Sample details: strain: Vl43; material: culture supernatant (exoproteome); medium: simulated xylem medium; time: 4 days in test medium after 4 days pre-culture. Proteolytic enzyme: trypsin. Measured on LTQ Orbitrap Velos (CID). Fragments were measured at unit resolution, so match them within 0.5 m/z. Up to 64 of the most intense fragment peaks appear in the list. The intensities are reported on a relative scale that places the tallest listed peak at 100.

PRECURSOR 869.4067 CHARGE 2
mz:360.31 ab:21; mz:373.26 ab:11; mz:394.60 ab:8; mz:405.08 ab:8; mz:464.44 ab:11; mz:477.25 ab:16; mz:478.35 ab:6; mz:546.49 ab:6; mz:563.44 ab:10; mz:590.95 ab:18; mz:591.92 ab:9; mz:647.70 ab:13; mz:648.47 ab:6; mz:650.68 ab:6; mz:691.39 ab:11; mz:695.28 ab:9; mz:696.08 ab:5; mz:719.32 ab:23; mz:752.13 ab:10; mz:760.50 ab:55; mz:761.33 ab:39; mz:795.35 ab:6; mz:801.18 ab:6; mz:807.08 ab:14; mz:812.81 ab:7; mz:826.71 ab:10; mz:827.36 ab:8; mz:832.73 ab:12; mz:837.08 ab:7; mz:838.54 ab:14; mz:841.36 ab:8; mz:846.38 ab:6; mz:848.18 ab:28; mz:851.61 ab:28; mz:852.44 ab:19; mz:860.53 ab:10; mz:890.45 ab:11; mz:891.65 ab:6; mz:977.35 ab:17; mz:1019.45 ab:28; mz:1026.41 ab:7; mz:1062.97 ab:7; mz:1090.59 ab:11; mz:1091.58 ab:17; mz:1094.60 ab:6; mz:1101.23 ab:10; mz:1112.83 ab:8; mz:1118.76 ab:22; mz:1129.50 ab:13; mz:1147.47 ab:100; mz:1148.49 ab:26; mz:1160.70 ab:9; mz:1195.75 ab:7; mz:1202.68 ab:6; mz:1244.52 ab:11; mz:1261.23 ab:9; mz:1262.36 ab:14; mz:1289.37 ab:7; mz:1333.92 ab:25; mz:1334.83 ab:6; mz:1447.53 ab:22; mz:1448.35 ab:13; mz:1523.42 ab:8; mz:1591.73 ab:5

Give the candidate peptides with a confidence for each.
* FAWWGAEENGLWGSK - 0.99

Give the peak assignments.
y11 (1147.47); y13²⁺ (760.50); y7 (761.33); y9 (1019.45); b10 (1148.49); b6 (719.32); b12 (1447.53); b8 (977.35); y4 (477.25); y11-H2O (1129.50); b12+i (1448.35); b11-NH3 (1244.52); a6 (691.39); y10 (1090.59); y8 (890.45); prec-H2O²⁺ (860.53); b3 (405.08); y8+i (891.65); y4+i (478.35); b14 (1591.73)